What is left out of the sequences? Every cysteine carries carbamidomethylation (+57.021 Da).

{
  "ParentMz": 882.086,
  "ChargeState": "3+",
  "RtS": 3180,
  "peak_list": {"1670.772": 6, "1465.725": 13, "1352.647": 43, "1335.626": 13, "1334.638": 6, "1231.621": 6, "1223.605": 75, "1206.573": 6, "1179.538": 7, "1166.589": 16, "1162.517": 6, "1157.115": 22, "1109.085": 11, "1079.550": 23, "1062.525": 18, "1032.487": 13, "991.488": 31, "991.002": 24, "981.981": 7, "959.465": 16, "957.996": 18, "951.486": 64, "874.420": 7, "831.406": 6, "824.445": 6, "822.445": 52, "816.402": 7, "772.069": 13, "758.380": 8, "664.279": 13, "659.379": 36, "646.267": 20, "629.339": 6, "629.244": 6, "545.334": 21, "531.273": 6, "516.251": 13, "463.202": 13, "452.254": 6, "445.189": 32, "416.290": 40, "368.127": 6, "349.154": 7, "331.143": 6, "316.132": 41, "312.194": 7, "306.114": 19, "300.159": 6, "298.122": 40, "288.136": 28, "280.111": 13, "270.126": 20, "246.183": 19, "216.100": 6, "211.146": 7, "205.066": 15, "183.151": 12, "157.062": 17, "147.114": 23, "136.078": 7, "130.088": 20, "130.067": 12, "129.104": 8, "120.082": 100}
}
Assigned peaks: 147.114 y_1 | 246.183 y_2 | 416.290 y_4 | 545.334 y_5 | 659.379 y_6 | 822.445 y_7 | 951.486 y_8 | 1079.550 y_9 | 1166.589 y_10 | 1223.605 y_11 | 1352.647 y_12 | 1465.725 y_13 | 991.002 y_18++ | 316.132 b_2 | 463.202 b_3 | 664.279 b_5 | 874.420 b_7 | 1032.487 b_9 | 1179.538 b_10 | 129.104 y_1-H2O | 130.088 y_1-NH3 | 1062.525 y_9-NH3 | 531.273 y_9-H2O++ | 1206.573 y_11-NH3 | 1334.638 y_12-H2O | 1335.626 y_12-NH3 | 981.981 y_18-H2O++ | 298.122 b_2-H2O | 445.189 b_3-H2O | 646.267 b_5-H2O | 288.136 a_2 | 183.151 internal-PL-CO | 205.066 internal-GM[Oxidation] | 211.146 internal-PL | 216.100 internal-SQ | 300.159 internal-IEG | 306.114 internal-TGM[Oxidation] | 312.194 internal-PLT | 331.143 internal-FSN-H2O | 349.154 internal-FSN | 516.251 internal-PLTGM[Oxidation] | 629.339 internal-PLTGM[Oxidation]I | 120.082 imm F | 136.078 imm Y
What it could be:
1) EWFSNPLTGM[Oxidation]IEGSQEYNEGLVK	99%
PTMs: oxidation on M10; Calculated mass: 2643.2163 Da; From protein: Helicase SRCAP (SRCAP, Q6ZRS2); Position in protein: 805-827; Species: Homo sapiens; Neutral mass: 2643.236 Da; Residues the ladder does not order: E1-W2, S4-N5, P6-L7, T8-G9, G20-L21

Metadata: Taxonomy: Homo sapiens. Proteins were proteolysed with trypsin. The fragments were produced by HCD.